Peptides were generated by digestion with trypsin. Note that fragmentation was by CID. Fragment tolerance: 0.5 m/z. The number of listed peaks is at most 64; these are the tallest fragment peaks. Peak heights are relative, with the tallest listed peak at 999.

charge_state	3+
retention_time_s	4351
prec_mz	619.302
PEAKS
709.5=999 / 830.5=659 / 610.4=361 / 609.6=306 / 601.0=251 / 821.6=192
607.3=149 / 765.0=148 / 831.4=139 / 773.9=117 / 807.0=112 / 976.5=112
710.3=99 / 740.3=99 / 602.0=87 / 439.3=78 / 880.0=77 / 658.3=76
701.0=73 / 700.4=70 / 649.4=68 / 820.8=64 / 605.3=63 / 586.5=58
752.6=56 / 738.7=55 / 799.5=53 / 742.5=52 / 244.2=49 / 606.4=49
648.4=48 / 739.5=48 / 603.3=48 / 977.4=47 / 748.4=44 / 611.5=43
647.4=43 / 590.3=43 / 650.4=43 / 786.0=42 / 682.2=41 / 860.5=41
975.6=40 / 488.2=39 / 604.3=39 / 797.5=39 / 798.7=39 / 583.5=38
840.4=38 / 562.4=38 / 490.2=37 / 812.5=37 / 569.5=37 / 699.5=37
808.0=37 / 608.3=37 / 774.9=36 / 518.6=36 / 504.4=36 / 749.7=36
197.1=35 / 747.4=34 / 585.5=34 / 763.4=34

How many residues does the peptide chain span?
Number of residues: 16.

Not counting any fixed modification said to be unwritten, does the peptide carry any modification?
No, none to report.

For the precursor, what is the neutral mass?
First m/z − 1.00728, then × 3: 1854.884 Da.

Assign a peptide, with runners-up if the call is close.
- PVIEPPSEFDEKDEPK 0.99

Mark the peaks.
- y2, 244.2
- y4, 488.2
- y7, 860.5
- y8^2+, 504.4
- y12^2+, 709.5
- y13^2+, 773.9
- y14^2+, 830.5
- y15^2+, 880.0
- b2, 197.1
- b4, 439.3
- b13^2+, 742.5
- b14^2+, 807.0
- y13-H2O^2+, 765.0
- y14-H2O^2+, 821.6

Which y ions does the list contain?
y2, y4, y7, y8, y12, y13, y14 and y15.

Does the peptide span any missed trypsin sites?
n = 1; after K12.